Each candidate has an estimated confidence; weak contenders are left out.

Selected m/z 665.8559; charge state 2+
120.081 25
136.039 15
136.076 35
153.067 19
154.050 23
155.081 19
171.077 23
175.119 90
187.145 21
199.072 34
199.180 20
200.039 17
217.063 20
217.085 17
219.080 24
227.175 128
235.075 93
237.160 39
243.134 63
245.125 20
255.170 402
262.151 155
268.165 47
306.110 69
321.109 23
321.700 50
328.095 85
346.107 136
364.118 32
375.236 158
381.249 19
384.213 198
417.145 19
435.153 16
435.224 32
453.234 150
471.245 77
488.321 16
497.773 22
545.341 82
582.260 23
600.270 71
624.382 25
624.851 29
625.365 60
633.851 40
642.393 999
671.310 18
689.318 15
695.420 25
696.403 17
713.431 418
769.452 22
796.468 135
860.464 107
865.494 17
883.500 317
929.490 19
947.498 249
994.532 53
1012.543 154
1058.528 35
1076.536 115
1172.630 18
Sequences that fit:
#1 (fo)-LIESM(ox)APGIISR 85%
#2 something unlisted 15%
Mods: formylation on the N-terminus and oxidation on M5
Molecular formula: C57H99N15O19S
Monoisotopic mass: 1329.6962 Da
Precursor mass error: +0.8 ppm
Bonds covered: 10 of 11
Marked peaks:
120.081 25 ?
136.039 15 ?
136.076 35 ?
153.067 19 ?
154.050 23 ?
155.081 19 int(PG)
171.077 23 ?
175.119 90 y1
187.145 21 ?
199.072 34 ?
199.180 20 ?
200.039 17 ?
217.063 20 int(SM(ox)-18)
217.085 17 ?
219.080 24 int(M(ox)A)
227.175 128 a2
235.075 93 int(SM(ox))
237.160 39 b2-18
243.134 63 int(IE)
245.125 20 y2-17
255.170 402 b2
262.151 155 y2
268.165 47 int(PGI)
306.110 69 int(SM(ox)A)
321.109 23 ?
321.700 50 y6^2
328.095 85 ?
346.107 136 int(ESM(ox)-18)
364.118 32 int(ESM(ox))
375.236 158 y3
381.249 19 int(PGII)
384.213 198 b3
417.145 19 ?
435.153 16 int(ESM(ox)A)
435.224 32 ?
453.234 150 b4-18
471.245 77 b4
488.321 16 y4
497.773 22 ?
545.341 82 y5
582.260 23 ?
600.270 71 b5-18
624.382 25 y6-18
624.851 29 ?
625.365 60 y6-17
633.851 40 ?
642.393 999 y6
671.310 18 b6-18
689.318 15 b6
695.420 25 y7-18
696.403 17 y7-17
713.431 418 y7
769.452 22 ?
796.468 135 y8-64
860.464 107 y8
865.494 17 ?
883.500 317 y9-64
929.490 19 y9-18
947.498 249 y9
994.532 53 ?
1012.543 154 y10-64
1058.528 35 y10-18
1076.536 115 y10
1172.630 18 ?

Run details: Sample details: organism: Undaria pinnatifida; medium: Provasoli enriched seawater; extract: acid-extracted histones, in-gel trypsin digest; method: Orbitrap Astral, data-dependent acquisition. Digestion: trypsin. Frag. method: HCD.